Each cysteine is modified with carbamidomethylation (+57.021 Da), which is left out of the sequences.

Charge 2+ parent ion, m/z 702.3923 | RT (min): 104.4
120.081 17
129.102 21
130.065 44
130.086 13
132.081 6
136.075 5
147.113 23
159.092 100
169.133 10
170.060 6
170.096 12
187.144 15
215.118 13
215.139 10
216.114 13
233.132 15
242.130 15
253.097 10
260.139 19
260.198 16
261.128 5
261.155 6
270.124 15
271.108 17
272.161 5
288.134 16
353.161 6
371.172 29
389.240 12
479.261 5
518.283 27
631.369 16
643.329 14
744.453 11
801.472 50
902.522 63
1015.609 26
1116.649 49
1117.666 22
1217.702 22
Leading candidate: WTTLTGLIEELK
Confidence: near certain, 99%
PTMs: none
Formula: C65H106N14O20
Theoretical neutral mass: 1402.7708 Da
Error: -0.5 ppm
Bond coverage: 11 of 11
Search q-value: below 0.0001
Source protein: Maintenance of Photosystem II under High light 2 C-terminal domain-containing protein (A0A3Q7J366)
Position in protein: 196-207
Precursor neutral mass: 1402.770 Da
Interpreted peaks: 159.092 imm. W, 902.522 y_8, 801.472 y_7, 1116.649 y_10, 371.172 b_3-H2O, 518.283 y_4, 1015.609 y_9, 147.113 y_1, 1217.702 y_11, 129.102 y_1-H2O, 260.139 a_2, 260.198 y_2, 288.134 b_2, 631.369 y_5, 270.124 b_2-H2O, 187.144 int. TL-CO, 130.086 y_1-NH3, 389.240 y_3, 744.453 y_6, 215.139 int. TL, 272.161 int. LTG

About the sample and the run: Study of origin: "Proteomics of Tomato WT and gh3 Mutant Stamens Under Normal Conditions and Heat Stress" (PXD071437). The sample was taken from Solanum lycopersicum. Experimental condition: strain: Micro-Tom; material: stamens from 10 mm floral buds. The proteins were cleaved with trypsin. Tandem mass spectra were obtained on Q Exactive.